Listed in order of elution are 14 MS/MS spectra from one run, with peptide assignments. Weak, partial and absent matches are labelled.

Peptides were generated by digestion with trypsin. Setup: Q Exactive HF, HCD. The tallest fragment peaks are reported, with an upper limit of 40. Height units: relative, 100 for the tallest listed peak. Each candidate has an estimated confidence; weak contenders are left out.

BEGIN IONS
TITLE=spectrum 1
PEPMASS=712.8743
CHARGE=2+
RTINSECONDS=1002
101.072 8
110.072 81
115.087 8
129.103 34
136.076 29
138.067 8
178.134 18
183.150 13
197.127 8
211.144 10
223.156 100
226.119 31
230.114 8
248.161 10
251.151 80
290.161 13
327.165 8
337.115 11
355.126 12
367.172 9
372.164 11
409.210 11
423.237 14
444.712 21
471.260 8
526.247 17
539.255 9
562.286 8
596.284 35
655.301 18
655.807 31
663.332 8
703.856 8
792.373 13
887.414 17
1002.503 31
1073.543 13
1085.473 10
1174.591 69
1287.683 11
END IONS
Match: HITAPIETGEGATK (prob. 99%)
Monoisotopic mass: 1423.7307 Da
Precursor error: +2.3 ppm
Cleavage: one end was not made by the enzyme
Peak labels:
m/z 223.16: a2+
m/z 110.07: H immonium
m/z 251.15: b2+
m/z 1174.59: y12+
m/z 129.10: y1-H2O+
m/z 1002.50: y10+
m/z 423.24: b4+
m/z 792.37: y8+
m/z 183.15: int. PI-CO
m/z 1073.54: y11+
m/z 1287.68: y13+
m/z 211.14: int. PI
m/z 248.16: y2+
m/z 230.11: int. GAT
m/z 663.33: y7+
m/z 562.29: y6+

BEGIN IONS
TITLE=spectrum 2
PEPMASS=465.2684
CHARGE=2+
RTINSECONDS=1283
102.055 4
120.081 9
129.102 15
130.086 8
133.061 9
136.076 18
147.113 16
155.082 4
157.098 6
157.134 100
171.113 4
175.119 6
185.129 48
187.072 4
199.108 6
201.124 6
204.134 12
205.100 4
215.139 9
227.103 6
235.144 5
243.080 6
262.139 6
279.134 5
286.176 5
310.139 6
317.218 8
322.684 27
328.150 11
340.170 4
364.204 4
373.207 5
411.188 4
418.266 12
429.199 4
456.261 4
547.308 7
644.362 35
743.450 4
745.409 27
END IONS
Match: AITPETLGK (prob. 99%)
Monoisotopic mass: 928.5229 Da
Precursor error: -0.8 ppm
Cleavage: one end was not made by the enzyme
Peak labels:
m/z 157.13: a2+
m/z 185.13: b2+
m/z 644.36: y6+
m/z 745.41: y7+
m/z 322.68: y6++
m/z 147.11: y1+
m/z 129.10: y1-H2O+
m/z 204.13: y2+
m/z 418.27: y4+
m/z 328.15: int. TPE
m/z 215.14: int. IT
m/z 130.09: y1-NH3+
m/z 317.22: y3+
m/z 547.31: y5+
m/z 227.10: int. PE
m/z 199.11: int. TP
m/z 201.12: y4-NH3++
m/z 310.14: int. TPE-H2O
m/z 373.21: y7++
m/z 286.18: b3+
m/z 102.06: E immonium
m/z 171.11: int. LG
m/z 429.20: int. TPET
m/z 364.20: y7-H2O++
m/z 456.26: precursor-H2O++

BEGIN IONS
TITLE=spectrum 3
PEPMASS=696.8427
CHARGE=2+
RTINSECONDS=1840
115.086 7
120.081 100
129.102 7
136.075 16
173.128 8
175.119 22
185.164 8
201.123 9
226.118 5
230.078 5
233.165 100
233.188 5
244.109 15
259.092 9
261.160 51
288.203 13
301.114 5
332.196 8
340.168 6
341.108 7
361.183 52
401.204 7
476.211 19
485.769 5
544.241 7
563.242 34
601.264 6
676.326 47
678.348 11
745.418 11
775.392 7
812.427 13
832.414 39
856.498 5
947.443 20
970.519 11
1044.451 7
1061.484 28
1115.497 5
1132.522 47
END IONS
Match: FLANDGVLSN[Deamidated]GER (prob. 99%)
Monoisotopic mass: 1391.6681 Da
Precursor error: +2.0 ppm
Peak labels:
m/z 233.17: a2+
m/z 120.08: F immonium
m/z 361.18: y3+
m/z 261.16: b2+
m/z 1132.52: y11+
m/z 676.33: y6+
m/z 832.41: y8+
m/z 563.24: y5+
m/z 1061.48: y10+
m/z 175.12: y1+
m/z 947.44: y9+
m/z 476.21: y4+
m/z 812.43: b8-H2O+
m/z 201.12: int. LS
m/z 332.20: b3+
m/z 173.13: int. LS-CO
m/z 544.24: b5-NH3+
m/z 1044.45: y10-NH3+
m/z 775.39: y7+
m/z 601.26: b6-NH3+
m/z 1115.50: y11-NH3+
m/z 230.08: int. ND
m/z 301.11: int. AND

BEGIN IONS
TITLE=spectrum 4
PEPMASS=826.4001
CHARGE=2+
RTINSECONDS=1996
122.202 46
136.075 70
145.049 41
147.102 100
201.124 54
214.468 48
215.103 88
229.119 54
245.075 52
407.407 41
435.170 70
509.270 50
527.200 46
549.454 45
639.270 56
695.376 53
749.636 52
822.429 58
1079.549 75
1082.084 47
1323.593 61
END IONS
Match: VDIDEQEELAAQYK selected as M+1 (prob. 85%)
Monoisotopic mass: 1649.7784 Da
Peak labels:
m/z 215.10: b2+
m/z 1079.55: y9+
m/z 136.08: Y immonium
m/z 1323.59: y11+
m/z 822.43: y7+
m/z 509.27: y4+

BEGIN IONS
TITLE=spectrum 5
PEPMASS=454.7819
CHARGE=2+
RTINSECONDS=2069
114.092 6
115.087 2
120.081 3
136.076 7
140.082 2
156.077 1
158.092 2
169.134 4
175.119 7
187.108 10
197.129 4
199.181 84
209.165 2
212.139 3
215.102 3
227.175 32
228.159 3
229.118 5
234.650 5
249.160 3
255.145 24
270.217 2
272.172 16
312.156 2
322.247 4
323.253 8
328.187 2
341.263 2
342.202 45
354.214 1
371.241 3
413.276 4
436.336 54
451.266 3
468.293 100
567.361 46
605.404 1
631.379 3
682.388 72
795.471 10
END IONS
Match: LLDVPVPR (prob. 99%)
Monoisotopic mass: 907.5491 Da
Precursor error: +0.2 ppm
Cleavage: one end was not made by the enzyme
Peak labels:
m/z 468.29: y4+
m/z 199.18: a2+
m/z 682.39: y6+
m/z 567.36: y5+
m/z 342.20: b3+
m/z 227.18: b2+
m/z 255.15: y2-NH3+
m/z 272.17: y2+
m/z 187.11: int. DV-CO
m/z 795.47: y7+
m/z 175.12: y1+
m/z 234.65: y4++
m/z 229.12: int. LD
m/z 169.13: int. VP-CO
m/z 197.13: int. VP
m/z 451.27: y4-NH3+
m/z 371.24: y3+
m/z 215.10: int. DV
m/z 312.16: int. DVP
m/z 328.19: int. LDV
m/z 209.17: b2-H2O+
m/z 158.09: y1-NH3+
m/z 354.21: y3-NH3+

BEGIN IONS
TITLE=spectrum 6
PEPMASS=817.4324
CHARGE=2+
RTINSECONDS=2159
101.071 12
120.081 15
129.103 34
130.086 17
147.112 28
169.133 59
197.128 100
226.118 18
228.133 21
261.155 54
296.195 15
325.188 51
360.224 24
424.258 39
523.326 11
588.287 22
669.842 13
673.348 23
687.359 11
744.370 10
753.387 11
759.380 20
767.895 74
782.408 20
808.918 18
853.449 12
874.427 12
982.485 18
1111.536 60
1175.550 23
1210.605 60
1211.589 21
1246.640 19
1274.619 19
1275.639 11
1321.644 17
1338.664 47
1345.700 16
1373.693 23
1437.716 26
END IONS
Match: VPVQVEEAPGFVVNK and a sodium ion in place of a proton (+21.982 Da), position not fixed by the fragments (prob. 90%)
Peak labels:
m/z 197.13: b2+
m/z 767.90: y14++
m/z 1111.54: y10+
m/z 1210.61: y11+
m/z 169.13: a2+
m/z 261.16: y2+
m/z 325.19: int. PVQ
m/z 1338.66: y12+
m/z 424.26: b4+
m/z 129.10: y1-H2O+
m/z 147.11: y1+
m/z 1437.72: y13+
m/z 360.22: y3+
m/z 1373.69: b13+
m/z 228.13: int. VQ
m/z 759.38: y14-NH3++
m/z 1246.64: a12+
m/z 1274.62: b12+
m/z 982.49: y9+
m/z 808.92: precursor-NH3++
m/z 226.12: int. APG
m/z 130.09: y1-NH3+
m/z 1321.64: y12-NH3+
m/z 120.08: F immonium
m/z 296.20: b3+
m/z 669.84: y12++
m/z 101.07: Q immonium
m/z 874.43: b8+
m/z 523.33: b5+

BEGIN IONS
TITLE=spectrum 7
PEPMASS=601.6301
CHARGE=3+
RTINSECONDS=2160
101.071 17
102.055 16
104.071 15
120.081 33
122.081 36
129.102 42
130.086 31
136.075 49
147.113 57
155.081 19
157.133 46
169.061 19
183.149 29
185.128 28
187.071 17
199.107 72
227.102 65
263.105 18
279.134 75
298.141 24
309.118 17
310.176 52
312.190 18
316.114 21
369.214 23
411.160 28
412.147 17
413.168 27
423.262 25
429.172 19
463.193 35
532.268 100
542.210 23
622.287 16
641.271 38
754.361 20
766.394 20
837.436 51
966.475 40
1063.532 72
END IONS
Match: EGANGPITPEADEVLYK (prob. 99%)
Monoisotopic mass: 1801.8734 Da
Precursor error: -2.7 ppm
Cleavage: one end was not made by the enzyme
Peak labels:
m/z 532.27: y9++
m/z 199.11: int. TP
m/z 1063.53: y9+
m/z 227.10: int. PE
m/z 147.11: y1+
m/z 310.18: y2+
m/z 837.44: y7+
m/z 136.08: Y immonium
m/z 129.10: y1-H2O+
m/z 966.48: y8+
m/z 130.09: y1-NH3+
m/z 411.16: b5-H2O+
m/z 413.17: int. PEAD
m/z 423.26: y3+
m/z 298.14: int. PEA
m/z 542.21: int. PEADE
m/z 369.21: int. GPIT
m/z 316.11: int. EAD
m/z 766.39: y6+
m/z 155.08: int. GP
m/z 169.06: b2-H2O+
m/z 429.17: b5+
m/z 312.19: int. PIT
m/z 412.15: b5-NH3+
m/z 187.07: b2+
m/z 102.06: a1+
m/z 622.29: b7-NH3+

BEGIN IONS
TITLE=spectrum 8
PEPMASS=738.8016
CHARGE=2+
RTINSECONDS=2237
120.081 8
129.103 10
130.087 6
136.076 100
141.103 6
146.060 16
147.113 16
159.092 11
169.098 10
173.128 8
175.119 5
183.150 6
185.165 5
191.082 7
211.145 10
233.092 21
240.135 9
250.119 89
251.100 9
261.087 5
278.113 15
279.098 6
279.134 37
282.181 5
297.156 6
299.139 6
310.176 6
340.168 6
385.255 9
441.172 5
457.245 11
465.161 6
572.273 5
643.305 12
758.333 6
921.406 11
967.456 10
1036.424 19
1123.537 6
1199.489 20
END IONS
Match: NYYDYDADFYK (prob. 99%)
Monoisotopic mass: 1475.5881 Da
Precursor error: +0.4 ppm
Cleavage: one end was not made by the enzyme
Peak labels:
m/z 136.08: Y immonium
m/z 250.12: a2+
m/z 1199.49: y9+
m/z 1036.42: y8+
m/z 147.11: y1+
m/z 278.11: b2+
m/z 643.31: y5+
m/z 921.41: y7+
m/z 457.25: y3+
m/z 129.10: y1-H2O+
m/z 120.08: F immonium
m/z 130.09: y1-NH3+
m/z 310.18: y2+
m/z 758.33: y6+
m/z 279.10: int. YD
m/z 465.16: int. DYDA
m/z 441.17: b3+
m/z 572.27: y4+
m/z 261.09: b2-NH3+

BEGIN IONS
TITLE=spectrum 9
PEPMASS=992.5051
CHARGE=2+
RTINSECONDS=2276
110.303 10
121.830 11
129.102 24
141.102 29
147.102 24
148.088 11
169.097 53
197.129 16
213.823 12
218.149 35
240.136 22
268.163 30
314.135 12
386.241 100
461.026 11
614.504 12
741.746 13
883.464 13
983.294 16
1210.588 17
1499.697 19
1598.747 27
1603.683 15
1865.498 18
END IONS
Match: APTDYLLHVDSETGVPAAK (prob. 85%)
Monoisotopic mass: 1982.9949 Da
Precursor error: +0.4 ppm
Peak labels:
m/z 386.24: y4+
m/z 169.10: b2+
m/z 218.15: y2+
m/z 268.16: int. VPA
m/z 141.10: a2+
m/z 1598.75: b15+
m/z 129.10: y1-H2O+
m/z 1499.70: b14+
m/z 1210.59: y12+
m/z 197.13: int. VP
m/z 314.14: int. PTD

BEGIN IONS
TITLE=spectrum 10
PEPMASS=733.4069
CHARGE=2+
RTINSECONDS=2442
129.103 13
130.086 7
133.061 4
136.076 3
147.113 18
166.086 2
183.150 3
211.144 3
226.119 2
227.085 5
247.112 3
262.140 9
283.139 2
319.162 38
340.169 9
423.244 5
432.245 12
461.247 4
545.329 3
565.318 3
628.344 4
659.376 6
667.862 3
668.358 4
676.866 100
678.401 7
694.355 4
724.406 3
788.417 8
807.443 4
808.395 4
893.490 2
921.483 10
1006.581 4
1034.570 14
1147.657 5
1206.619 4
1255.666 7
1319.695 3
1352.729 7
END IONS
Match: FKIVGFDNLIDGK (prob. 55%) / FKIVGFDNLIGDK (prob. 15%)
The peaks leave doubt about the order of one residue pair.
Peak labels, taking the likeliest candidate:
m/z 319.16: y3+
m/z 147.11: y1+
m/z 1034.57: b9+
m/z 129.10: y1-H2O+
m/z 432.25: y4+
m/z 921.48: b8+
m/z 130.09: y1-NH3+
m/z 659.38: y6+
m/z 1147.66: b10+
m/z 461.25: b8++
m/z 807.44: b7+
m/z 565.32: b10-H2O++
m/z 545.33: y5+
m/z 724.41: precursor-H2O++
m/z 1319.70: b12+
m/z 893.49: a8+

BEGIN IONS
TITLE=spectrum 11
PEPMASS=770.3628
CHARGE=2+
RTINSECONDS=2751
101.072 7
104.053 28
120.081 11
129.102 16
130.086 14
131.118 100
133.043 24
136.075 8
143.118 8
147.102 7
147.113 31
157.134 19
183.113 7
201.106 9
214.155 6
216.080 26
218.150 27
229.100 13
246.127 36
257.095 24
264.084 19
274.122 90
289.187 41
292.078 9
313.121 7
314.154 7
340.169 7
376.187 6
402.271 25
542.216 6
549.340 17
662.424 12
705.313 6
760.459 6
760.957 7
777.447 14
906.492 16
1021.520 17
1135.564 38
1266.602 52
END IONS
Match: LC[Carbamidomethyl]MNDEDLFLAAK (prob. 99%)
Monoisotopic mass: 1538.7109 Da
Precursor error: +0.1 ppm
Cleavage: one end was not made by the enzyme
Peak labels:
m/z 274.12: b2+
m/z 1266.60: y11+
m/z 289.19: y3+
m/z 1135.56: y10+
m/z 246.13: a2+
m/z 147.11: y1+
m/z 104.05: M immonium
m/z 218.15: y2+
m/z 402.27: y4+
m/z 133.04: C(cam) immonium
m/z 264.08: int. C[Carbamidomethyl]M-CO
m/z 549.34: y5+
m/z 1021.52: y9+
m/z 129.10: y1-H2O+
m/z 906.49: y8+
m/z 777.45: y7+
m/z 130.09: y1-NH3+
m/z 662.42: y6+
m/z 120.08: F immonium
m/z 292.08: int. C[Carbamidomethyl]M
m/z 376.19: int. DLF
m/z 705.31: y12-NH3++

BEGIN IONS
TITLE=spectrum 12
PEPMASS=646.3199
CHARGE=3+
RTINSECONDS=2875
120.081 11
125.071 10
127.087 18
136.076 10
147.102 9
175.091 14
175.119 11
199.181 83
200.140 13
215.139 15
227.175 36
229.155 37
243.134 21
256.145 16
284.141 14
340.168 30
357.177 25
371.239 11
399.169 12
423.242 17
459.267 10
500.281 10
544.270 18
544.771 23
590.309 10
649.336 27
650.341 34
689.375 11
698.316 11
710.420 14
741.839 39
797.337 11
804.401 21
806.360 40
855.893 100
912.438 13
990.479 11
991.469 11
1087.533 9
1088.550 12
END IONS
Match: LIVESGLMDC[Carbamidomethyl]SPIEVPR + a sodium ion in place of a proton (+21.982 Da) (site open) (prob. 90%)
Peak labels:
m/z 855.89: y15++
m/z 199.18: a2+
m/z 806.36: y14++
m/z 741.84: y13++
m/z 227.18: b2+
m/z 243.13: int. IE
m/z 215.14: int. IE-CO
m/z 710.42: y6+
m/z 912.44: y16++
m/z 175.12: y1+
m/z 371.24: y3+
m/z 698.32: y12++
m/z 500.28: y4+

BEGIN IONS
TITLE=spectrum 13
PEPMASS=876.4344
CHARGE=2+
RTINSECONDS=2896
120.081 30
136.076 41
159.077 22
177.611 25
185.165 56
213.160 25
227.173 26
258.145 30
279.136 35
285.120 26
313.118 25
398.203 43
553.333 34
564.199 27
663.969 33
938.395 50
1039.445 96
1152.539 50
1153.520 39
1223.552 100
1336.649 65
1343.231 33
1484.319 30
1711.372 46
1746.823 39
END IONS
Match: GTSGLLALTNEEMRPY (prob. 90%)
Monoisotopic mass: 1750.8560 Da
Precursor error: -1.0 ppm
Cleavage: one end was not made by the enzyme
Peak labels:
m/z 1223.55: y10+
m/z 1039.45: y8+
m/z 1336.65: y11+
m/z 938.40: y7+
m/z 1152.54: y9+
m/z 398.20: b5-H2O+
m/z 136.08: Y immonium
m/z 279.14: y2+
m/z 258.15: int. SGL
m/z 285.12: b4-H2O+
m/z 227.17: int. LL
m/z 159.08: b2+

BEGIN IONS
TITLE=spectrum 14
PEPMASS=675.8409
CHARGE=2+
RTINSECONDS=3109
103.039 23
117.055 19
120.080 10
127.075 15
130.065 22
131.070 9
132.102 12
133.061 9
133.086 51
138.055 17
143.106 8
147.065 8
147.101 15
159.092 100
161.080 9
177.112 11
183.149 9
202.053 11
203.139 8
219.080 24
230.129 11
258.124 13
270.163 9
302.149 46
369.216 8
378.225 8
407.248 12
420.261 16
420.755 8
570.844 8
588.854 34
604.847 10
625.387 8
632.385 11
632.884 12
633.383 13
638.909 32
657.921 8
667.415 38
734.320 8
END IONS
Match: AM[Oxidation]VDAFTPIWAL (prob. 35%)
Peak labels:
m/z 159.09: W immonium
m/z 219.08: b2+
m/z 132.10: y1+
m/z 120.08: F immonium
m/z 203.14: y2+
m/z 734.32: b7-H2O+